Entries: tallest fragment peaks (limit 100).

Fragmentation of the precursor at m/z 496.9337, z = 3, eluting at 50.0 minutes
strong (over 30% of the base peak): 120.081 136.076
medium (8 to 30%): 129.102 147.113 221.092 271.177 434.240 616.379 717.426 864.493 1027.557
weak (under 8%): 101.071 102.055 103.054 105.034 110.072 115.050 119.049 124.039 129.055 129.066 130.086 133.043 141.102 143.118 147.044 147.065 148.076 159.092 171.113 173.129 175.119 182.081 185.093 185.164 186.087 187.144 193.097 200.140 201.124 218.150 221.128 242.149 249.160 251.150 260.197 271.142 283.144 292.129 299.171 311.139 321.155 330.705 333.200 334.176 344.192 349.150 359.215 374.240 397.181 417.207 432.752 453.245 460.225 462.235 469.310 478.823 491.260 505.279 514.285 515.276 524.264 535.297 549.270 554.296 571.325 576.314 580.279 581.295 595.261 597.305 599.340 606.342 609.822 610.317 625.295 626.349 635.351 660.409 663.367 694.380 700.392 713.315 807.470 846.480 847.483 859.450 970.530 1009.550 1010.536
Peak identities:
* 374.24 = y3
* 616.38 = y5
* 717.43 = y6
* 359.22 = y6²⁺
* 864.49 = y7
* 432.75 = y7²⁺
* 1027.56 = y8
* 514.29 = y8²⁺
* 599.34 = y10²⁺
* 663.37 = y12²⁺
* 221.09 = b2
* 292.13 = b3
* 349.15 = b4
* 462.24 = b5
* 625.30 = b6
* 115.05 = y1-H2O
* 700.39 = y6-NH3
* 846.48 = y7-H2O
* 1009.55 = y8-H2O
* 1010.54 = y8-NH3
* 505.28 = y8-H2O²⁺
* 626.35 = y11-NH3²⁺
* 549.27 = b10-H2O²⁺
* 193.10 = a2
* 321.16 = a4
* 434.24 = a5
* 597.31 = a6
* 491.26 = precursor-NH3³⁺
* 101.07 = int. GA-CO
* 129.07 = int. GA
* 143.12 = int. GI-CO
* 171.11 = int. GI
* 186.09 = int. GAG
* 242.15 = int. AGI
* 283.14 = int. YF-CO
* 299.17 = int. GAGI
* 311.14 = int. YF
* 334.18 = int. GIY
* 344.19 = int. TKN
* 120.08 = imm. F
* 136.08 = imm. Y
What it could be:
1. YGAGIYFTKNLKN | 99%
Modified residues: none
Chemical formula: C70H105N17O19
Calculated mass: 1487.7773 Da
Precursor error: +1.3 ppm
Bonds covered: 9 of 12
Source protein: Protein mono-ADP-ribosyltransferase PARP9 (PARP9, Q8IXQ6)
Species: Homo sapiens
Precursor neutral mass: 1487.779 Da

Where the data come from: Sample: Homo sapiens. Sample details: extract: K-GG peptide immunoprecipitation; dose: 10 mg protein input. Frag. method: HCD.